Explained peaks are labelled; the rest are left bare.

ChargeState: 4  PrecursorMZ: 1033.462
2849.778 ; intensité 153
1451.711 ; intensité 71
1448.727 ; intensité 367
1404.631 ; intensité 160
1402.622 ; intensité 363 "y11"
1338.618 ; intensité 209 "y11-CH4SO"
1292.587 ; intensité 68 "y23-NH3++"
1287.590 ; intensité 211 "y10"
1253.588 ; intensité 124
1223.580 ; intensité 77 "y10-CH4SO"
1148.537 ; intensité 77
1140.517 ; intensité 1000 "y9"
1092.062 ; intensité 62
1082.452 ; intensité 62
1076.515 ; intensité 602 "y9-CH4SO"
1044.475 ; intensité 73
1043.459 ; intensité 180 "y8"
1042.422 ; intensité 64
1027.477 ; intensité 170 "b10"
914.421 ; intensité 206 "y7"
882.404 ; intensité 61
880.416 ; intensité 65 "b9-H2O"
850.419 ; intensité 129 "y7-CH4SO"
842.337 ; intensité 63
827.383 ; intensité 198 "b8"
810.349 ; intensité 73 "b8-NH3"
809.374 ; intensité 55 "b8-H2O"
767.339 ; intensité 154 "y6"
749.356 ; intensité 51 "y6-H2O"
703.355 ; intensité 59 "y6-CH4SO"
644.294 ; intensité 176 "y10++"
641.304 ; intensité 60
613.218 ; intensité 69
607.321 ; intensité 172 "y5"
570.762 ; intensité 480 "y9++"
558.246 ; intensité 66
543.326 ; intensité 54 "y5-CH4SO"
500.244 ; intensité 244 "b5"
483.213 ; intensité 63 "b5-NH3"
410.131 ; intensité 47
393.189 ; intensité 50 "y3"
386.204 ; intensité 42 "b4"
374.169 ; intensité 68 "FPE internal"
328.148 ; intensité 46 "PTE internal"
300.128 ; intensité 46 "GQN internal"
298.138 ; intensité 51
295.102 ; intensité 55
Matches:
1. SLGQNPTEAELQDM[+15.9949]INEVDADGNGTIDFPEFC[+57.0215]TLM[+15.9949]AR 90%
Formula: C172H268N46O66S3
Theoretical neutral mass: 4129.8191 Da
Backbone bonds with an ion: 12 of 36
Protein: Calmodulin (PANT1444_LOCUS8027, A0A7S0HL05)
Residues the ladder does not order: S1-Q4, P6-E8, A9-E10, L11-I26, T33-L34, M35-R37

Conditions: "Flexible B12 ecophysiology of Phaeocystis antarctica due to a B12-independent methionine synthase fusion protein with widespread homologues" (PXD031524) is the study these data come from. Taxonomy: Phaeocystis antarctica. The peptides come from proteins digested with trypsin. Mass spectrometer: Q Exactive.